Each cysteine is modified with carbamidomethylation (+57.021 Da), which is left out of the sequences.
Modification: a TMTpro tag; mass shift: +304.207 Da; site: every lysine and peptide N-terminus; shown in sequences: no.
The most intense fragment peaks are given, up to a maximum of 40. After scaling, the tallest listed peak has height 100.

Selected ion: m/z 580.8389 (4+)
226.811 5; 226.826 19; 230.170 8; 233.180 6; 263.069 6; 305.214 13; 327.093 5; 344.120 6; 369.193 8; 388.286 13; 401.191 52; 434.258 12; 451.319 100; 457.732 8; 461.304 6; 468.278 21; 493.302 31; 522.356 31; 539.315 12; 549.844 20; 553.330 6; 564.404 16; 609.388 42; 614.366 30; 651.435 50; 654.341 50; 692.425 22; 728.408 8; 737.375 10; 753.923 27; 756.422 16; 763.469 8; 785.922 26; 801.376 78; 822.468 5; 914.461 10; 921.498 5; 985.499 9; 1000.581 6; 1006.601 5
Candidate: TM[+15.9949]KLEGGNDVSLK - 99%
Modifications: oxidation on M2; Formula: C82[13C]21H177N19[15N]6O31S; Error: -1.1 ppm; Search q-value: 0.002
Annotation: 451.32 y1; 651.44 y3; 493.30 b3 2+; 614.37 b5 2+; 785.92 b9 2+; 549.84 b4 2+; 564.40 y2; 305.21 cleaved tag; 728.41 b8 2+; 344.12 internal GGND; 822.47 internal M[+15.9949]KLE
Further peaks fit a co-eluting peptide: YADM[+15.9949]LAM[+15.9949]SAK, charge 3, m/z 580.98; its peaks: 522.36 y2; 539.32 b2; 609.39 y3; 654.34 b3; 756.42 y4; 801.38 b4; 914.46 b5; 985.50 b6

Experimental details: Proteolysis: trypsin. Spectra were acquired on Orbitrap Fusion Lumos.